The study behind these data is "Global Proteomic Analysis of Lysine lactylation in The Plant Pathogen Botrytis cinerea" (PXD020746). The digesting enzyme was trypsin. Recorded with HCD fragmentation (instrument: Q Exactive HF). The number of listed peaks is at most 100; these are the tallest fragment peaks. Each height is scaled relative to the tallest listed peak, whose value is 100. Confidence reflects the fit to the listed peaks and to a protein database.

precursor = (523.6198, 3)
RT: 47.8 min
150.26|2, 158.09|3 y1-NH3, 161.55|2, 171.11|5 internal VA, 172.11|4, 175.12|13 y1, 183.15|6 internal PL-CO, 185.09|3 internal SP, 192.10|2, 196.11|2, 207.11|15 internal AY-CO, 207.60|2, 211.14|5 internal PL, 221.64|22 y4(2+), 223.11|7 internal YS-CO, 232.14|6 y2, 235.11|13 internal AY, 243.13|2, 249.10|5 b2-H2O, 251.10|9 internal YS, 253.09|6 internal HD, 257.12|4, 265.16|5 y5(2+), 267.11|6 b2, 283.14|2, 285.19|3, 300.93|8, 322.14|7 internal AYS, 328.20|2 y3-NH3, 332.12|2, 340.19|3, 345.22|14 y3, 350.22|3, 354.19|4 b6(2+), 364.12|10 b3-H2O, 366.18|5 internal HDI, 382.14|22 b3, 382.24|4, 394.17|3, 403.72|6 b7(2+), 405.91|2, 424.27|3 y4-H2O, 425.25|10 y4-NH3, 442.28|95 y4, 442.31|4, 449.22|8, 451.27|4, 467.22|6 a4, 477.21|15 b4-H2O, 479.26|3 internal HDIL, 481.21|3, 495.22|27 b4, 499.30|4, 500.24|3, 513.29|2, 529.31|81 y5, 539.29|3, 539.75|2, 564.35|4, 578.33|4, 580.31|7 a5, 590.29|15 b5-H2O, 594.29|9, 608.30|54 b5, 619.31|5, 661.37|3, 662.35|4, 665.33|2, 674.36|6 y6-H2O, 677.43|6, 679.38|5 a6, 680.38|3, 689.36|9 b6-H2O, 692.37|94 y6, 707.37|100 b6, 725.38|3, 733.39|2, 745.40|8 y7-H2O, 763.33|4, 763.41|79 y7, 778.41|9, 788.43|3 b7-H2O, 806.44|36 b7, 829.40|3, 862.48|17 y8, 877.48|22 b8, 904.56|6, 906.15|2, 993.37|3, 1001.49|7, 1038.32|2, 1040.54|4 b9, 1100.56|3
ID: EHDILVVAYSPLGR
Match probability: 0.99
Alternatives: none in contention
Mods: none
Bond coverage: 12 of 13
Order taken from the database: E1-H2
Probably mixed in: AAGGIIIYLR (2+, m/z 523.82): b4 257.12, y3 451.27, y4 564.35, y5 677.43, y8 904.56